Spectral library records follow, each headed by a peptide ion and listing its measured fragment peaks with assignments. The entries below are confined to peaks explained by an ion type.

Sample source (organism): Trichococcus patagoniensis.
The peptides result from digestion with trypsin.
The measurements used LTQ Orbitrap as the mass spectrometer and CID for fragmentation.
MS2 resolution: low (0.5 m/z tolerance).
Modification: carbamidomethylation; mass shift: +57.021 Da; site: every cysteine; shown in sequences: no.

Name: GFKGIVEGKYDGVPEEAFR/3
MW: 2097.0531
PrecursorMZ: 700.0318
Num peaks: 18
374.64 37 y6^2
503.20 15 b5
584.19 35 b6-H2O
597.81 17 b11^2
602.10 14 b6
626.32 11 b12^2
631.94 9 y17^3
675.85 72 b13^2
681.24 38 y18^3
731.11 28 b7 or y6-NH3
748.33 100 y6
749.32 7 y6 isotope
798.30 25 y14^2
855.07 7 y15^2
883.35 82 y16^2
888.83 10 b17^2
904.50 11 y8
1079.38 7 b10
Conf.: 99%

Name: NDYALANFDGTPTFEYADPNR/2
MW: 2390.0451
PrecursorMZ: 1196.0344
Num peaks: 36
501.13 16 y4
572.20 6 y5
647.96 16 b6
735.31 16 y6
864.25 18 y7
865.32 4 y7 isotope
909.18 16 b8
964.33 9 y17^2
1007.04 5 b9-NH3
1011.28 8 y8
1024.12 29 b9
1024.99 5 b9 isotope
1081.15 8 b10
1182.07 42 b11
1183.05 4 b11 isotope
1209.36 100 y10
1210.44 20 y10 isotope
1310.37 6 y11
1367.44 25 y12
1368.33 8 y12 isotope
1380.20 7 b13
1482.63 32 y13
1483.43 7 y13 isotope
1527.30 5 b14
1629.46 25 y14
1630.56 8 y14 isotope
1656.40 20 b15
1657.38 7 b15 isotope
1725.43 5 y15-H2O
1726.65 6 y15-NH3
1743.52 34 y15
1744.42 8 y15 isotope
1814.66 33 y16
1819.35 13 b16
1927.60 11 y17
1928.58 4 y17 isotope
Conf.: 99%

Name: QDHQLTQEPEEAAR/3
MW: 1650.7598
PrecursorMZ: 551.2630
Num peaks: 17
246.22 9 y2
336.75 32 y6^2
401.07 10 y7^2
417.19 9 b7-H2O^2
426.01 14 b7^2
481.75 62 b8-H2O^2
490.57 100 b8^2
492.15 6 b4-NH3
515.90 12 y9^2
539.30 26 b9^2
575.29 6 y5
603.75 5 b10^2
636.33 3 y11^2
672.20 61 y6
703.70 4 b12^2
723.28 4 b6
980.36 23 b8
Conf.: 99%

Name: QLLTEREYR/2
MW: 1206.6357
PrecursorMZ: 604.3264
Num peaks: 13
338.05 37 y2
567.31 11 b5-H2O
585.25 15 b5
595.20 100 precursor-H2O^2
623.33 13 y4
735.17 4 y5-NH3
741.36 4 b6
852.31 7 b7-H2O
853.19 9 y6
870.34 70 b7
871.24 5 b7 isotope
949.37 5 y7-NH3
1033.25 13 b8
Conf.: 95%

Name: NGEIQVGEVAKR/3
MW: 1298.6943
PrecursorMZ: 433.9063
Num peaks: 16
155.00 3 b2-NH3
172.07 8 b2
283.10 3 b3-H2O
301.02 29 b3
330.25 22 y6^2
379.85 18 y7^2
443.76 69 y8^2
473.29 3 y4
500.23 100 y9^2
514.32 12 a5
555.78 12 y10-H2O^2
564.81 51 y10^2
593.30 46 y11^2
659.40 7 y6
758.48 4 y7
886.60 3 y8
Conf.: 99%